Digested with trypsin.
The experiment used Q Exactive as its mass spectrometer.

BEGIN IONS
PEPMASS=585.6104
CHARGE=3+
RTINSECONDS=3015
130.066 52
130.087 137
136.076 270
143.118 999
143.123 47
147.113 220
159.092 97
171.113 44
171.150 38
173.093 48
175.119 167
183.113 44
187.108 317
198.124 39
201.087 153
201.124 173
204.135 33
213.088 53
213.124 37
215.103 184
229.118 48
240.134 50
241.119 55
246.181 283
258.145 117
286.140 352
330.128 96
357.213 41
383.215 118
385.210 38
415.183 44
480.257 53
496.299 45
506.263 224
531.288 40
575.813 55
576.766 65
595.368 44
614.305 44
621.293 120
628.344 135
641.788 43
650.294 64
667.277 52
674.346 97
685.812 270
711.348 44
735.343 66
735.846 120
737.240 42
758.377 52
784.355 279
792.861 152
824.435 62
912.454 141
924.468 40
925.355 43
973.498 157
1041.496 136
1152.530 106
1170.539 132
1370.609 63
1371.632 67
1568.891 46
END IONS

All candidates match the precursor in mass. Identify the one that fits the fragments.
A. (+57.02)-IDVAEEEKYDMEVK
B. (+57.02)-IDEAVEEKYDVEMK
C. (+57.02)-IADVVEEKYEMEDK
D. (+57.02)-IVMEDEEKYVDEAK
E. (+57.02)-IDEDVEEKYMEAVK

Option A.

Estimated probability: 85%
Matched peaks:
* 130.09 = y1-NH3
* 136.08 = imm(Y)
* 143.12 = a1
* 147.11 = y1
* 171.11 = b1
* 173.09 = internal AE-CO
* 187.11 = internal DV-CO
* 201.09 = internal AE
* 201.12 = internal EV-CO
* 215.10 = internal DV
* 229.12 = internal EV
* 246.18 = y2
* 258.15 = a2
* 286.14 = b2
* 330.13 = internal AEE
* 357.21 = a3
* 385.21 = b3
* 415.18 = internal DVAE
* 506.26 = y4
* 576.77 = y9-H2O 2+
* 621.29 = y5
* 641.79 = y10-NH3 2+
* 650.29 = y10 2+
* 685.81 = y11 2+
* 735.34 = y12 2+
* 784.36 = y6
* 792.86 = y13 2+
* 912.45 = y7
* 1041.50 = y8
* 1152.53 = y9-H2O
* 1170.54 = y9
* 1370.61 = y11